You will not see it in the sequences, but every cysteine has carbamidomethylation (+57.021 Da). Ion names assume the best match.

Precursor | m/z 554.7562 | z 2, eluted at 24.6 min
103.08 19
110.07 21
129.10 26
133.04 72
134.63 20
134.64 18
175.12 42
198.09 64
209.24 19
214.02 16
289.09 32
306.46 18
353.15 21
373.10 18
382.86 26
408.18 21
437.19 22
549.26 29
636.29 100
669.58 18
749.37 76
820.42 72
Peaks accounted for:
* 175.12 = y1 +R
* 549.26 = y5
* 636.29 = y6 +S
* 749.37 = y7 +L
* 820.42 = y8 +A
* 289.09 = b3 +AGC
* 133.04 = imm C(cam)
Rank 1: AGCALSAESSR
Conf.: secure
Other candidates: none close
PTMs: only the fixed ones
Elemental formula: C42H73N15O18S
Calculated monoisotopic mass: 1107.4979 Da
Error: -0.0 ppm
Protein: Dedicator of cytokinesis protein 6 (DOCK6, Q96HP0)
Location: 1241-1251
Observed mass: 1107.498 Da
Order not fixed by the main ion series: A1-C3, A7-S10

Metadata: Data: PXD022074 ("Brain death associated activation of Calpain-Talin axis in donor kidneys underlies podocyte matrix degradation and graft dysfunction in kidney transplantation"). The sample originates from Homo sapiens. Recorded for this sample: run type: fraction series; material: kidney cortex biopsy, pooled; fraction: gel slice 05. Digestion protease: trypsin. Analysis was carried out on Q Exactive HF.